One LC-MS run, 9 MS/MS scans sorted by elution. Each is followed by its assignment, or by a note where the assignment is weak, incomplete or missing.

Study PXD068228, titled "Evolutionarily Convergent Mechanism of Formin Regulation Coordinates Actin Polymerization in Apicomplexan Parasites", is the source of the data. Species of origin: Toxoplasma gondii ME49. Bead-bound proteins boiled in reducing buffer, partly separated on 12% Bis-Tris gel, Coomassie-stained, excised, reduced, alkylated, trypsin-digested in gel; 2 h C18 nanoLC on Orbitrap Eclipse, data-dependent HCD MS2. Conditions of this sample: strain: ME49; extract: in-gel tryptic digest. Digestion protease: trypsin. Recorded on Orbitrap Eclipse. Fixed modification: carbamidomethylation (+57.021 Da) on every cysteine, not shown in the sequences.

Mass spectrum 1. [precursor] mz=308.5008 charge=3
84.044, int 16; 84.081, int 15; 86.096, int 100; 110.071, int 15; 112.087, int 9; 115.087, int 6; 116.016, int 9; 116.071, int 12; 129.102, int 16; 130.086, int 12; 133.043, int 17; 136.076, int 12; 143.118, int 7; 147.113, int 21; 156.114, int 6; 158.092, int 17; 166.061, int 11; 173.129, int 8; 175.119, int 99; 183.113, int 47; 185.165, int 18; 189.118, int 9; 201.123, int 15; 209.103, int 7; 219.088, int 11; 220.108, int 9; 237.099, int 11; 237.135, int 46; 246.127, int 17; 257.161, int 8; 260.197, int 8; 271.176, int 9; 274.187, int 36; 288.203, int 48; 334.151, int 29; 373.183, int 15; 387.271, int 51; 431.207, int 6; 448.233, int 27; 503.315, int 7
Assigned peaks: 175.119 (y1+ +R); 288.203 (y2+ +L); 448.233 (y3+ +C); 237.135 (b2+ +VH); 158.092 (y1-NH3+); 271.176 (y2-NH3+); 431.207 (y3-NH3+); 209.103 (internal HA); 86.096 (imm(L/I)); 110.071 (imm(H)); 112.087 (imm(R-NH3)); 133.043 (imm(C(cam)))
Candidate peptides: {"VHAPACLR": 0.99}
Mass error: -0.1 ppm
Protein match: Choline transporter-like protein (TGME49_220930, S8FAW6)
Position in protein: 669-676
Residues whose order the peaks leave open: V1-H2, A3-A5

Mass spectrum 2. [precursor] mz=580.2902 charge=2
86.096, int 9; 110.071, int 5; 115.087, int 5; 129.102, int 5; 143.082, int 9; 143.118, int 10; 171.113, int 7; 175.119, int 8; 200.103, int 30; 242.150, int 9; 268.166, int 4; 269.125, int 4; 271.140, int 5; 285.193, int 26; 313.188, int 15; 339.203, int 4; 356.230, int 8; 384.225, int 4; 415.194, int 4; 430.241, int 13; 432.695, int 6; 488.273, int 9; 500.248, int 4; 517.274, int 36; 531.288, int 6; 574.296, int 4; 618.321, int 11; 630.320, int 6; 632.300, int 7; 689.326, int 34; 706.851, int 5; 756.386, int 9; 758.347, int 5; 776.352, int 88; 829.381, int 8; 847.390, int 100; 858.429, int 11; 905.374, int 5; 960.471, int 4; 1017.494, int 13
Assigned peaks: 175.119 (y1+ +R); 430.241 (y4+ +PAS); 517.274 (y5+ +S); 632.300 (y6+ +D); 689.326 (y7+ +G); 776.352 (y8+ +S); 847.390 (y9+ +A); 960.471 (y10+ +L); 1017.494 (y11+ +G); 143.082 (b2+ +AA); 200.103 (b3+ +G); 313.188 (b4+ +L); 384.225 (b5+ +A); 500.248 (y5-NH3+); 758.347 (y8-H2O+); 829.381 (y9-H2O+); 415.194 (y9-H2O++); 115.087 (a2+); 285.193 (a4+); 356.230 (a5+); 143.118 (internal GL-CO); 171.113 (internal GL); 242.150 (internal AGL); 86.096 (imm(L/I))
Candidate peptides: {"AAGLASGDSPASR": 0.99}
Mass error: +2.5 ppm
Protein match: Transmembrane protein (TGME49_225320, S8GF26)
Position in protein: 423-435
Residues whose order the peaks leave open: P10-S12

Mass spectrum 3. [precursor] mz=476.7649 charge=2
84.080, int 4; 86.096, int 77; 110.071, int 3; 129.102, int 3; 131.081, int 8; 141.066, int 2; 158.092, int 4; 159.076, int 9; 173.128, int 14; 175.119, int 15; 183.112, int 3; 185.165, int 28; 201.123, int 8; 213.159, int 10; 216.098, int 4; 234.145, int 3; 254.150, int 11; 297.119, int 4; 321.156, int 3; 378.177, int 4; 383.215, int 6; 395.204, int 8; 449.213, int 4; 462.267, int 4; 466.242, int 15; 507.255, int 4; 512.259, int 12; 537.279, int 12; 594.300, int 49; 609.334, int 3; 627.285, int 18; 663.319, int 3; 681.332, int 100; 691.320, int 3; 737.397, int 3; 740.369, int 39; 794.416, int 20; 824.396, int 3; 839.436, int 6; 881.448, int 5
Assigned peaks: 175.119 (y1+ +R); 383.215 (y3+ +AH); 512.259 (y4+ +E); 627.285 (y5+ +D); 740.369 (y6+ +L); 839.436 (y7+ +V); 213.159 (b2+ +LV); 158.092 (y1-NH3+); 185.165 (a2+); 86.096 (imm(L/I)); 110.071 (imm(H))
Candidate peptides: {"LVLDEAHR": 0.50, "IVLDEAHR": 0.50}
The I/L forms fit the peaks equally well.
Apparently also in the isolation window: ASLSGAAGYR (2+, m/z 476.75): 159.076 (b2+); 395.204 (y3+); 466.242 (y4+); 537.279 (y5+); 594.300 (y6+); 681.332 (y7+); 794.416 (y8+); 881.448 (y9+)

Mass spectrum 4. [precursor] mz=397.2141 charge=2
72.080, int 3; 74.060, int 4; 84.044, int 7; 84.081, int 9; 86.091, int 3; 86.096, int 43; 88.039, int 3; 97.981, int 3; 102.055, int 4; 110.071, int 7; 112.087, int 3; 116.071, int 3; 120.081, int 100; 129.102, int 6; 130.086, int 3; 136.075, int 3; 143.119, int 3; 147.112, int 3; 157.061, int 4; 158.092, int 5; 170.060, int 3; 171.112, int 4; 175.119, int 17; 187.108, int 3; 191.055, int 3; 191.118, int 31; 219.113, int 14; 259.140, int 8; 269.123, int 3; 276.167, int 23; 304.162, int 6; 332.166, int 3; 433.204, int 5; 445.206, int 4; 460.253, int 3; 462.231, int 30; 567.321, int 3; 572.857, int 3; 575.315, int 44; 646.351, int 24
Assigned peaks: 175.119 (y1+ +R); 276.167 (y2+ +T); 462.231 (y4+ +GE); 575.315 (y5+ +L); 646.351 (y6+ +A); 219.113 (b2+ +FA); 158.092 (y1-NH3+); 259.140 (y2-NH3+); 445.206 (y4-NH3+); 191.118 (a2+); 143.119 (internal LG-CO); 171.112 (internal LG); 74.060 (imm(T)); 84.044 (imm(E-H2O)); 86.096 (imm(L/I)); 102.055 (imm(E)); 112.087 (imm(R-NH3)); 120.081 (imm(F))
Candidate peptides: {"FALGETR": 0.99}
Mass error: +0.8 ppm
Protein match: P-type sodium-transporting ATPase4 (TGME49_278660, S8EPT0)
Position in protein: 798-804
Residues whose order the peaks leave open: G4-E5

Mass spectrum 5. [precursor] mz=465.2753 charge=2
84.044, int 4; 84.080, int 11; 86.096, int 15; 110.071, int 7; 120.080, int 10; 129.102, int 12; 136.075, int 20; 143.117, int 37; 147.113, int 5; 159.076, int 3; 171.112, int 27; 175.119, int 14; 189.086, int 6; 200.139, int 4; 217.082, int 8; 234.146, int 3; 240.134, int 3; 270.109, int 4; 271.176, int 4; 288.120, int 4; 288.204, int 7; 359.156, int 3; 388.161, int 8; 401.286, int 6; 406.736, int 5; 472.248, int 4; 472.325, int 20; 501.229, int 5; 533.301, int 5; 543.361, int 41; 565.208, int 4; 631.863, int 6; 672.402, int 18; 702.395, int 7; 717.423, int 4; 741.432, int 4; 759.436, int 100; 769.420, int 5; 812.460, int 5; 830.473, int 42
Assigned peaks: 175.119 (y1+ +R); 288.204 (y2+ +L); 401.286 (y3+ +L); 472.325 (y4+ +A); 543.361 (y5+ +A); 672.402 (y6+ +E); 759.436 (y7+ +S); 830.473 (y8+ +A); 171.112 (b2+ +VA); 271.176 (y2-NH3+); 741.432 (y7-H2O+); 812.460 (y8-H2O+); 406.736 (y8-H2O++); 240.134 (b3-H2O+); 143.117 (a2+); 159.076 (internal AS); 189.086 (internal SE-CO); 217.082 (internal SE); 270.109 (internal ASE-H2O); 288.120 (internal ASE); 359.156 (internal ASEA); 84.044 (imm(E-H2O)); 86.096 (imm(L/I))
Candidate peptides: {"VASEAALLR": 0.99}
Mass error: +2.0 ppm
Protein match: NUC153 domain-containing protein (TGME49_271100, S8F4R1)
Position in protein: 558-566
Residues whose order the peaks leave open: none

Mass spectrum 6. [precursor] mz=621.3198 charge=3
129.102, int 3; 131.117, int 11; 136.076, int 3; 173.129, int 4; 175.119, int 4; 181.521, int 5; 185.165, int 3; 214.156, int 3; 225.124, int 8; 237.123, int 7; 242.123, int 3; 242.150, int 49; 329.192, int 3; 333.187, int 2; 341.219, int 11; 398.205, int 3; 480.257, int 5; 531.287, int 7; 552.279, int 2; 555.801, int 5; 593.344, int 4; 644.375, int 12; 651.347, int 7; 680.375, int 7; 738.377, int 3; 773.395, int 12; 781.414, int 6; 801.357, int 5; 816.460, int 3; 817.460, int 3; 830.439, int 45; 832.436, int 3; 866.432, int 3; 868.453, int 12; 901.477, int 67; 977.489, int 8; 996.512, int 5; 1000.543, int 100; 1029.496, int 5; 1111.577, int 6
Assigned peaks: 175.119 (y1+ +R); 333.187 (y3+ +SA); 480.257 (y4+ +F); 593.344 (y5+ +L); 680.375 (y6+ +S); 781.414 (y7+ +T); 868.453 (y8+ +S); 996.512 (y9+ +Q); 398.205 (b4+); 552.279 (b6+ +PG); 651.347 (b7+ +V); 738.377 (b8+ +S); 866.432 (b9+ +Q)
Candidate peptides: {"KPGDPGVSQQSTSLFSAR": 0.90}
Mass error: +2.5 ppm
Protein match: Chorein N-terminal domain-containing protein (TGME49_291180, S8F0C5)
Position in protein: 1671-1688
Residues whose order the peaks leave open: K1-D4, P5-G6, S16-A17

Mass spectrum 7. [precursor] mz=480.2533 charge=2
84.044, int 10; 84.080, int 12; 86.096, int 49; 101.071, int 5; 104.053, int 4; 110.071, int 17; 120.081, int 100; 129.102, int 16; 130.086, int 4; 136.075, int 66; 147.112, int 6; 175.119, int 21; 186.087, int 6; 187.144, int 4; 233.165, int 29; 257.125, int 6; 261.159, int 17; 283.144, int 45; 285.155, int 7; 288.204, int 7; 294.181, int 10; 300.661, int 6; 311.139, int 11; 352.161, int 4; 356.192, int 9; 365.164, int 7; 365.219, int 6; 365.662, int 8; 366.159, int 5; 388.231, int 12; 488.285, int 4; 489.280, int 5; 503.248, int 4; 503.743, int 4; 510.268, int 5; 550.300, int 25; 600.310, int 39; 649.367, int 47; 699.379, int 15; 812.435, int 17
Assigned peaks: 147.112 (y1+ +K); 294.181 (y2+ +F); 365.219 (y3+ +A); 550.300 (y5+ +AN); 649.367 (y6+ +V); 812.435 (y7+ +Y); 311.139 (b2+ +FY); 129.102 (y1-H2O+); 130.086 (y1-NH3+); 283.144 (a2+); 186.087 (internal AN); 257.125 (internal ANA); 285.155 (internal VAN); 356.192 (internal VANA); 84.080 (imm(K-NH3)); 120.081 (imm(F)); 136.075 (imm(Y))
Candidate peptides: {"FYVANAFK": 0.99}
Mass error: +0.8 ppm
Protein match: Peptidase M16 middle/third domain-containing protein (TGME49_314850, S8GBT0)
Position in protein: 629-636
Residues whose order the peaks leave open: A4-N5

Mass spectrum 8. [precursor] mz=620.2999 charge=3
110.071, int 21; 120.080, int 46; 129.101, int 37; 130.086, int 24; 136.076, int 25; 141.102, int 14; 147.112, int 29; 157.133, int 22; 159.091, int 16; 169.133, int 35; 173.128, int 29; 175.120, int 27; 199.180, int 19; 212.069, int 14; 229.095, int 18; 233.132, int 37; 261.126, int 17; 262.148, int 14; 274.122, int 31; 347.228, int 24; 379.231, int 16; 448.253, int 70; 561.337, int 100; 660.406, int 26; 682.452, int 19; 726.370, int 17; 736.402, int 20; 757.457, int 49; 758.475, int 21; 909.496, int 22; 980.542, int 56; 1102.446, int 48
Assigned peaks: 175.120 (y1+ +R); 262.148 (y2+ +S); 448.253 (y4+ +SV); 561.337 (y5+ +I); 660.406 (y6+ +V); 757.457 (y7+ +P); 379.231 (y7++); 1102.446 (b10+); 110.071 (imm(H)); 120.080 (imm(F))
Candidate peptides: {"TTDFHGVNDDPVISVSR": 0.90}
Mass error: -4.2 ppm
Protein match: Uncharacterized protein (TGME49_232080, S8GK56)
Position in protein: 1620-1636
Residues whose order the peaks leave open: T1-D10, S14-V15

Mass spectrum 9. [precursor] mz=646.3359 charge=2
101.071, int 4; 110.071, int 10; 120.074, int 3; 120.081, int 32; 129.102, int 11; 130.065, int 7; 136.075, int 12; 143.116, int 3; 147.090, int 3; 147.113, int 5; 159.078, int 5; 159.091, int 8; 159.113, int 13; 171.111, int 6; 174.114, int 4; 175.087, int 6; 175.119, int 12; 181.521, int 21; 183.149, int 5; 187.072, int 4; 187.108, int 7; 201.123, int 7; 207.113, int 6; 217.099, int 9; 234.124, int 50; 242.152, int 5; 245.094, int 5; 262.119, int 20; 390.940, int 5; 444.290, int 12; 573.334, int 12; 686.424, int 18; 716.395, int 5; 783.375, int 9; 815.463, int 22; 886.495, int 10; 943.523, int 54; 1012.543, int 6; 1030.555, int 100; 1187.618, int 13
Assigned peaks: 175.119 (y1+ +R); 444.290 (y4+ +GLV); 573.334 (y5+ +E); 686.424 (y6+ +I); 815.463 (y7+ +E); 886.495 (y8+ +A); 943.523 (y9+ +G); 1030.555 (y10+ +S); 262.119 (b2+ +NF); 1012.543 (y10-H2O+); 245.094 (b2-NH3+); 234.124 (a2+); 143.116 (internal GL-CO); 159.078 (internal EG-CO); 171.111 (internal GL); 187.072 (internal EG); 120.081 (imm(F))
Candidate peptides: {"NFSGAEIEGLVR": 0.99}
Mass error: +0.3 ppm
Protein match: Vesicle-fusing ATPase (TGME49_318510, A0A125YPA6)
Position in protein: 437-448
Residues whose order the peaks leave open: N1-F2, G9-V11